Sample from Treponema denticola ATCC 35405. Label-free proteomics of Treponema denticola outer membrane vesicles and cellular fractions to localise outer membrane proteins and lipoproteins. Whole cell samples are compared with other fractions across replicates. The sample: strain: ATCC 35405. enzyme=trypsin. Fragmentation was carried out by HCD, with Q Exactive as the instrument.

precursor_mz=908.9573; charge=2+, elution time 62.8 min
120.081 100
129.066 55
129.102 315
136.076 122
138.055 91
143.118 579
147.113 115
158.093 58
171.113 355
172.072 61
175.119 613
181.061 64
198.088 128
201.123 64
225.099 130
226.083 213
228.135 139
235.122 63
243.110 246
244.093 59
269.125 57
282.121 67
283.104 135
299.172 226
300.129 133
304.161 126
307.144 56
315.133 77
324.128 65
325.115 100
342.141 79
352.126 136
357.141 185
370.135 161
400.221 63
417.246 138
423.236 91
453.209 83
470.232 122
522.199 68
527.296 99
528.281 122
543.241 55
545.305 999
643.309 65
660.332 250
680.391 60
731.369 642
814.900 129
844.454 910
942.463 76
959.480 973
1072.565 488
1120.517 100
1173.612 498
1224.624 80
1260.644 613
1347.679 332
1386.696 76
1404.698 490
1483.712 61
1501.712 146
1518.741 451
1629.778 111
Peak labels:
175.119  y1
304.161  y2
417.246  y3
545.305  y4
660.332  y5
731.369  y6
844.454  y7
959.480  y8
1072.565  y9
1173.612  y10
1260.644  y11
1347.679  y12
1404.698  y13
1518.741  y14
171.113  b2
299.172  b3
470.232  b5
158.093  y1-NH3
400.221  y3-NH3
527.296  y4-H2O
528.281  y4-NH3
643.309  y5-NH3
1386.696  y13-H2O
1501.712  y14-NH3
1629.778  y15-NH3
814.900  y15-H2O++
453.209  b5-NH3
143.118  a2
172.072  int. NG
228.135  int. VQ
243.110  int. QN
244.093  int. DQ
300.129  int. QNG
315.133  int. ADQ
Ranked matches:
1) AVQNGSSTIDIADQLER	99%
Formula: C74H125N23O30
Matched intensity: 77%
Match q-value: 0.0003
Taxon: Treponema denticola
Neutral mass: 1815.900 Da
Residues the ladder does not order: A1-V2